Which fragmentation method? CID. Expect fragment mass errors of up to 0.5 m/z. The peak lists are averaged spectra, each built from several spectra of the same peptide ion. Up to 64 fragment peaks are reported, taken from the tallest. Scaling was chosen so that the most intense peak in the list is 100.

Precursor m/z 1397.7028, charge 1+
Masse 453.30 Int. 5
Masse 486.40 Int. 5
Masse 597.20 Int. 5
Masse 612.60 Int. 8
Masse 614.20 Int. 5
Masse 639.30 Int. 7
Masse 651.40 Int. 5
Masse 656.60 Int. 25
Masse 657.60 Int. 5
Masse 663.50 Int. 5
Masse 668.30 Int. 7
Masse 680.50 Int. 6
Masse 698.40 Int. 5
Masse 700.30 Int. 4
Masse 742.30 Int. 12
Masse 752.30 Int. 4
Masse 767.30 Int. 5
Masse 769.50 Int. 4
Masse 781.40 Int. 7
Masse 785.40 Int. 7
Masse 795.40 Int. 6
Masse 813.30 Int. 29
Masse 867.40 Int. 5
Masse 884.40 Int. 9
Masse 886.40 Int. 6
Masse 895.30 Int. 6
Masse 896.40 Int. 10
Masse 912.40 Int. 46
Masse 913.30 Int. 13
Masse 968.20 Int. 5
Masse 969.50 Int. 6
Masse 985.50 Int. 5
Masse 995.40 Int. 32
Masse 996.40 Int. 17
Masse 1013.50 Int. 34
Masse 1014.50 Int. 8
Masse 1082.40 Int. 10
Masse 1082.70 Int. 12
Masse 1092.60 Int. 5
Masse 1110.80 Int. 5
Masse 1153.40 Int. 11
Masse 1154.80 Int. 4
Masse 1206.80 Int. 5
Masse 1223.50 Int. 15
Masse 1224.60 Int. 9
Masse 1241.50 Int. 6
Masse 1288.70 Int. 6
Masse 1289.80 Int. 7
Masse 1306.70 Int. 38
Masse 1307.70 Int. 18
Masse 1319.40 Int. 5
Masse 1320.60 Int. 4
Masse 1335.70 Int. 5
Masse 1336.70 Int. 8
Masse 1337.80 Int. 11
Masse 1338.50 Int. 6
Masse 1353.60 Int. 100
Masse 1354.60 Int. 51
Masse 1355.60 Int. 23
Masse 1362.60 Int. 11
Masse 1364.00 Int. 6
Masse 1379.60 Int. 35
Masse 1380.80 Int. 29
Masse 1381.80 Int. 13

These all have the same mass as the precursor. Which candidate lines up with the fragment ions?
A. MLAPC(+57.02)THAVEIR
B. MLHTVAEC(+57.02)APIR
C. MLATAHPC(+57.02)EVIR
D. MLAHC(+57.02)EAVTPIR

Candidate D.

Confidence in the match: 99%
Fragment ions:
656.60 → y6
657.60 → y6 isotope
742.30 → b6
813.30 → b7
884.40 → a8
912.40 → b8
913.30 → b8 isotope
995.40 → b9-H2O
996.40 → b9-H2O isotope
1013.50 → b9
1014.50 → b9 isotope
1082.40 → y9 or a10
1153.40 → y10
1223.50 → b11
1224.60 → b11 isotope
1379.60 → p-H2O